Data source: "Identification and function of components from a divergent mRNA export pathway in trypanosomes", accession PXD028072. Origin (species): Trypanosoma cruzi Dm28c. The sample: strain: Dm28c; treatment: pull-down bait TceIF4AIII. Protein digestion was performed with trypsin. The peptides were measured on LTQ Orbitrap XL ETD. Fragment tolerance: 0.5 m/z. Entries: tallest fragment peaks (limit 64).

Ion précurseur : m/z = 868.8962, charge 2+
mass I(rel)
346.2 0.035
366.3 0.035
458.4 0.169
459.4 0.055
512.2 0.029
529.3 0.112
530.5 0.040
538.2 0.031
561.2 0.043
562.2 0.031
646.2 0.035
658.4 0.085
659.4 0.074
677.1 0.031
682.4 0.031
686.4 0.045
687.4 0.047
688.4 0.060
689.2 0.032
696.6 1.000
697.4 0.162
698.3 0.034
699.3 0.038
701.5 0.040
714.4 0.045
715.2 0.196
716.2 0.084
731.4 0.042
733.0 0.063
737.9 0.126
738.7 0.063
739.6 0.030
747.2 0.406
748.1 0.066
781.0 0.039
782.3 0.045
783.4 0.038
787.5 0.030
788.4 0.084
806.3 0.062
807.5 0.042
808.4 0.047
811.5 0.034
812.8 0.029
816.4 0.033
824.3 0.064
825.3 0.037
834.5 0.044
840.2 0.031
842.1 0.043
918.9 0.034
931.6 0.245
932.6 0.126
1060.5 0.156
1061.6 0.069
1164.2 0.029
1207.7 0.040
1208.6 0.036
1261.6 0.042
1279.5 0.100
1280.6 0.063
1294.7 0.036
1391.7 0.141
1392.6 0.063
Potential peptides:
1) DETPSFEGSEEAPITK [uncertain, 50%]
2) DETPSFEGSEEAPLTK [uncertain, 50%]
Leucine and isoleucine cannot be told apart here.
Precursor neutral mass: 1735.778 Da
Peak identities (best match):
mz,ion
346.2,b3+
458.4,y4+
459.4,y4+ isotope
512.2,b5-H2O+
529.3,y5+
530.5,y5+ isotope
658.4,y6+
696.6,y13++
737.9,y14-H2O++
747.2,y14++
787.5,y7+
788.4,b7-H2O+
806.3,b7+
811.5,y15++
931.6,y9+
932.6,y9+ isotope
1060.5,y10+
1061.6,y10+ isotope
1207.7,y11+
1261.6,b12-H2O+
1279.5,b12+
1280.6,b12+ isotope
1294.7,y12+
1391.7,y13+
1392.6,y13+ isotope